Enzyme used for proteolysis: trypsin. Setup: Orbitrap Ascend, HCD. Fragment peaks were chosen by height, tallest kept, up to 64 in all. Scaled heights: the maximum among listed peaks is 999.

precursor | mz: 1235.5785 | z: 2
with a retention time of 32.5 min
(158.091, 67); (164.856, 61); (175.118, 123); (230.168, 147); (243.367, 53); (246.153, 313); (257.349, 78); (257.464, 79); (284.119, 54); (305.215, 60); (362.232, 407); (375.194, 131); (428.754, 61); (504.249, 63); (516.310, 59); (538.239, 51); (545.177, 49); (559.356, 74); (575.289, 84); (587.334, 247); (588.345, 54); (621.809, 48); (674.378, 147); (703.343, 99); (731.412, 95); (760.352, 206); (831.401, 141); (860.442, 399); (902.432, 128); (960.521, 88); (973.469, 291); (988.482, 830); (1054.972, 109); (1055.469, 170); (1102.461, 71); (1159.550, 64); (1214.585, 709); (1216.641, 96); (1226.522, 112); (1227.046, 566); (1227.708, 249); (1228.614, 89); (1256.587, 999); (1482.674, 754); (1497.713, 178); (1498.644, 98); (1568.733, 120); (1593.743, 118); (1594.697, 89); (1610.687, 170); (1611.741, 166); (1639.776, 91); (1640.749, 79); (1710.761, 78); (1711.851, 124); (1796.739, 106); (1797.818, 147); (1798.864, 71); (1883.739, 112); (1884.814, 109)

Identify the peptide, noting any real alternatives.
* (+304.21)-GPGASGEQPEPGEAAAGGAAEEAR [almost certain, 99%]

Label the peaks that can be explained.
* 158.09 = y1-NH3
* 175.12 = y1
* 246.15 = y2
* 305.22 = tag ion
* 362.23 = b1
* 375.19 = y3
* 504.25 = y4
* 516.31 = b3
* 575.29 = y5
* 674.38 = b5
* 703.34 = y7
* 731.41 = b6
* 760.35 = y8
* 831.40 = y9
* 860.44 = b7
* 902.43 = y10
* 973.47 = y11
* 1054.97 = y23(2+)
* 1055.47 = y23(2+) isotope
* 1159.55 = y13
* 1214.59 = b10
* 1256.59 = y14
* 1482.67 = y16
* 1497.71 = b13
* 1568.73 = b14
* 1593.74 = y17-NH3
* 1639.78 = b15